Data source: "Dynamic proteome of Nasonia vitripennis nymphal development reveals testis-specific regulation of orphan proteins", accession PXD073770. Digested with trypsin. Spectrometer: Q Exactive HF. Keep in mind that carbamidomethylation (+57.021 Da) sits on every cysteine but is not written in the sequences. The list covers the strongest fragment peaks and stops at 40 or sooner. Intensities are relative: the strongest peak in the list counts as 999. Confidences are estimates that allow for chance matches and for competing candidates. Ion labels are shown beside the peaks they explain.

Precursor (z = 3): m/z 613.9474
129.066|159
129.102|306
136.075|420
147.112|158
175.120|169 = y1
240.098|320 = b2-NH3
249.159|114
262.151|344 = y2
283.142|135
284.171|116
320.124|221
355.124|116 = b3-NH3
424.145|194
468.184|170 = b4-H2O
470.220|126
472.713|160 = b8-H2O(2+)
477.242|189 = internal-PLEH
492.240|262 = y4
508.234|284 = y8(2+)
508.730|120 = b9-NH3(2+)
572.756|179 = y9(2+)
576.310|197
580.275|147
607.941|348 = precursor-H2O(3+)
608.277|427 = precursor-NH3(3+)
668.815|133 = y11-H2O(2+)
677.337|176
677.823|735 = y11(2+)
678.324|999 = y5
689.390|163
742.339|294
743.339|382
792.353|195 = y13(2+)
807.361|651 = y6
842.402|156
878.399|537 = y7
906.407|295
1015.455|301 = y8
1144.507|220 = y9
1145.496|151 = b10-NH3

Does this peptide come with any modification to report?
The answer is no.

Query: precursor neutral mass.
The calculation (m/z − 1.00728) × 3 returns 1838.820 Da.

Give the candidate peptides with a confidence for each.
QQDNPLEHAEWTESR [99%]

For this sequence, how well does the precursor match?
m/z (calc) = 613.9467; error = +1.1 ppm.

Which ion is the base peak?
The ion y5 accounts for m/z 678.324: the last 5 residues (WTESR), charge 1+.

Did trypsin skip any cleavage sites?
It has none.

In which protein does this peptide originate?
Kinectin (A0A7M7LV56), residues 309 to 323; the same sequence is also encoded elsewhere (other genes: 12).